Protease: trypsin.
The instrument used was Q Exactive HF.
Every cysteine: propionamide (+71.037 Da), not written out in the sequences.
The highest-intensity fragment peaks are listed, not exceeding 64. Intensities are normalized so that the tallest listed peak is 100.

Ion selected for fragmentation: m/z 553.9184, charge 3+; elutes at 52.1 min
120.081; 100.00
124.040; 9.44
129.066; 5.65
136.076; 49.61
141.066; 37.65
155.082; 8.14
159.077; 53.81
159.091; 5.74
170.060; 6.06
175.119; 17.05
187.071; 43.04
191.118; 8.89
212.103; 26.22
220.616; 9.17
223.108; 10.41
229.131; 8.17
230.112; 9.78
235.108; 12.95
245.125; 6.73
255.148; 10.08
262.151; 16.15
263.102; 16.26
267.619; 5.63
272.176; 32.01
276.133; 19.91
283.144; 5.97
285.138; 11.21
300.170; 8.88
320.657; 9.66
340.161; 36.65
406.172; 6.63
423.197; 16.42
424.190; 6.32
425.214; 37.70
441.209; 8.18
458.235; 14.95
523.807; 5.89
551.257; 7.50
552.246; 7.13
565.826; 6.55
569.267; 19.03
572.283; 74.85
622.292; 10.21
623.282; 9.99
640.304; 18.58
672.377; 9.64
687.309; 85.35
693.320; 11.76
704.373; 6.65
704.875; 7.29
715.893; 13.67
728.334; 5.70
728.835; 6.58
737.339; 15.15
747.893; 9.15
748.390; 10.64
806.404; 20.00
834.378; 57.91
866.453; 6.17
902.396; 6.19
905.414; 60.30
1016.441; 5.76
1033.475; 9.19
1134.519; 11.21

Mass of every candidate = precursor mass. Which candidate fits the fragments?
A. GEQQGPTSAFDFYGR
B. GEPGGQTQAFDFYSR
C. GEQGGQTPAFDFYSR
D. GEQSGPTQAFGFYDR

(B)

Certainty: 0.99
Annotation: immonium F 120.081; y5 687.309; y4 572.283; y7 905.414; y6 834.378; a2 159.077; immonium Y 136.076; b2 187.071; y3 425.214; int PGGQ 340.161; int PGG 212.103; int PGGQTQ 569.267; y1 175.119; int FD 263.102; y2 262.151; y13++ 737.339; int FD-CO 235.108; y9 1134.519; y10-NH3++ 623.282; int QT 230.112; y8 1033.475; int PGGQT 441.209; int PG 155.082; y2-NH3 245.125; y13-NH3++ 728.835; y8-NH3 1016.441; y13-H2O++ 728.334